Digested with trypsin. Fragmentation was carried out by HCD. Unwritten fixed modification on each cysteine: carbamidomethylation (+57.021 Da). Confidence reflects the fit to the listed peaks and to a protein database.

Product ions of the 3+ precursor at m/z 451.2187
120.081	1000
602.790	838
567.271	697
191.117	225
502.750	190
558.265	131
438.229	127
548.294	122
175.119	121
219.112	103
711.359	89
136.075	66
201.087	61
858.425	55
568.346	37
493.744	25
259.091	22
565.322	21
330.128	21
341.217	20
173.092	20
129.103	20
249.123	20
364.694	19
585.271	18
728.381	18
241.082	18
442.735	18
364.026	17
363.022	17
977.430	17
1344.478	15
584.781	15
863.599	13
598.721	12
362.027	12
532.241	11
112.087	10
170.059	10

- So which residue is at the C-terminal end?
  Arginine, R.

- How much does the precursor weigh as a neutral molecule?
  The neutral mass is 1350.634 Da, from (m/z − 1.00728) × 3.

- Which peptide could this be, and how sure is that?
  FAEEFYSFRR
Confidence: very strong, 99%

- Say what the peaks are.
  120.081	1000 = imm. F
602.790	838 = y9^2+
567.271	697 = y8^2+
191.117	225 = a2
502.750	190 = y7^2+
558.265	131 = y8-H2O^2+
438.229	127 = y6^2+
548.294	122 = y4-NH3
175.119	121 = y1
219.112	103 = b2
711.359	89 = y5-NH3
136.075	66 = imm. Y
201.087	61 = int AE
858.425	55 = y6-NH3
568.346	37 = unassigned
493.744	25 = y7-H2O^2+
259.091	22 = int EE
565.322	21 = y4
330.128	21 = int AEE
341.217	20 = unassigned
173.092	20 = int AE-CO
129.103	20 = unassigned
249.123	20 = unassigned
364.694	19 = y5^2+
585.271	18 = unassigned
728.381	18 = y5
241.082	18 = int EE-H2O
442.735	18 = unassigned
364.026	17 = unassigned
363.022	17 = unassigned
977.430	17 = unassigned
1344.478	15 = unassigned
584.781	15 = unassigned
863.599	13 = unassigned
598.721	12 = unassigned
362.027	12 = unassigned
532.241	11 = unassigned
112.087	10 = imm. R-NH3
170.059	10 = unassigned